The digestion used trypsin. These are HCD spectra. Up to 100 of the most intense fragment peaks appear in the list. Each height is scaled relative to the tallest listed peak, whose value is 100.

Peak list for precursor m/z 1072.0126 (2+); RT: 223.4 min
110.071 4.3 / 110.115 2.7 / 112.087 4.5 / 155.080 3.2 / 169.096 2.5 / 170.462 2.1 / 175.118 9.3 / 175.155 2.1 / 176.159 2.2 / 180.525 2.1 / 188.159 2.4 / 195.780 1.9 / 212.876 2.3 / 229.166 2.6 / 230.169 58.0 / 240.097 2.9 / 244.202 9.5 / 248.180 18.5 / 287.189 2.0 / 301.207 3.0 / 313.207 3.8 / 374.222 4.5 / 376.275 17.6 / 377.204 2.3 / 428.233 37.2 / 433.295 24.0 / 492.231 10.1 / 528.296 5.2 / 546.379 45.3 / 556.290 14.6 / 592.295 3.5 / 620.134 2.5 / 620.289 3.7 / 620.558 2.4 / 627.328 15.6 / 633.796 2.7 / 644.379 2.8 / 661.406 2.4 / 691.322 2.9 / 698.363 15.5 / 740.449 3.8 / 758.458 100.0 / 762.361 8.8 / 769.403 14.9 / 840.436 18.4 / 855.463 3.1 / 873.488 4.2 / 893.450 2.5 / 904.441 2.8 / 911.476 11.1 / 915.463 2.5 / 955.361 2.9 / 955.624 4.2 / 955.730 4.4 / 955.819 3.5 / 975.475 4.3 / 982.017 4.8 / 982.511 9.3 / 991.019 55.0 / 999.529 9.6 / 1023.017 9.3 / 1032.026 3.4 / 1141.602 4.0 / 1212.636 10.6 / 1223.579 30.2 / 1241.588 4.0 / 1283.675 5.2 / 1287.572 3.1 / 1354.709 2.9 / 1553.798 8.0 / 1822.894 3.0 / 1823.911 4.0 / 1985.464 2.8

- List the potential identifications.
  - [TMT6plex]-M[Oxidation]DGAAAAAAAGS[Phospho]DPDLGK[TMT6plex] 99%

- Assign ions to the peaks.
  376.275 [y1]; 433.295 [y2]; 546.379 [y3]; 661.406 [y4]; 758.458 [y5]; 873.488 [y6]; 377.204 [b1]; 492.231 [b2]; 620.289 [b4]; 691.322 [b5]; 762.361 [b6]; 904.441 [b8]; 975.475 [b9]; 644.379 [y4-NH3]; 740.449 [y5-H2O]; 999.529 [y8-H3PO4]; 1141.602 [y10-H3PO4]; 1212.636 [y11-H3PO4]; 1283.675 [y12-H3PO4]; 1354.709 [y13-H3PO4]; 1553.798 [y16-H3PO4]; 428.233 [b2-CH4SO]; 556.290 [b4-CH4SO]; 627.328 [b5-CH4SO]; 698.363 [b6-CH4SO]; 769.403 [b7-CH4SO]; 840.436 [b8-CH4SO]; 911.476 [b9-CH4SO]; 982.511 [b10-CH4SO]; 1287.572 [b13-H3PO4]; 592.295 [a4]; 1023.017 [prec-H3PO4(2+)]; 230.169 [intact tag]